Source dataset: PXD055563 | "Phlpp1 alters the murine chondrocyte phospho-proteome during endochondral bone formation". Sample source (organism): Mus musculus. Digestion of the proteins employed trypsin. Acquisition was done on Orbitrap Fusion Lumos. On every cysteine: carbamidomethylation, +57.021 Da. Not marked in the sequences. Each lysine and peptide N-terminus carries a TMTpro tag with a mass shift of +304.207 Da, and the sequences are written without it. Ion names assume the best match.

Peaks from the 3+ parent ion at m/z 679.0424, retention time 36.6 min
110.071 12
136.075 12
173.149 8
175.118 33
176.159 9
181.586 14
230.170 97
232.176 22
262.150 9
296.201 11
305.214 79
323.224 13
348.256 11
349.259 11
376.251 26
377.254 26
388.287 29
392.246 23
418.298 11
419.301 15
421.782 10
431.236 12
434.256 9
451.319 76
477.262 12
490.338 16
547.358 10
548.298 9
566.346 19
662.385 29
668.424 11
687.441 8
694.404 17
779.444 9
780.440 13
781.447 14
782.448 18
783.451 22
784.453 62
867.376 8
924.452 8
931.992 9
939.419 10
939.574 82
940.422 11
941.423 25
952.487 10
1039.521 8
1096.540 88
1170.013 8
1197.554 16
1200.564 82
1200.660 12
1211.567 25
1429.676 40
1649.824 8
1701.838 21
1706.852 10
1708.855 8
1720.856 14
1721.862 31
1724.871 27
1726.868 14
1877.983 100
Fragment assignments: 451.319: y1 +K, 566.346: y2 +D, 694.404: y3 +Q, 952.487: y5 +EE, 1039.521: y6 +S, 1096.540: y7 +G, 1211.567: y8 +N[Deamidated], 392.246: b1 +S, 939.574: b3 +KN[Deamidated], 305.214: intact tag
Top candidate: SKN[Deamidated]GSEEQDK
Estimated confidence: very strong
Modified residues: deamidation on N3
Calculated mass: 2034.1051 Da
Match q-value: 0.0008
From protein: Kinectin (Ktn1, Q61595)
Position in protein: 172-181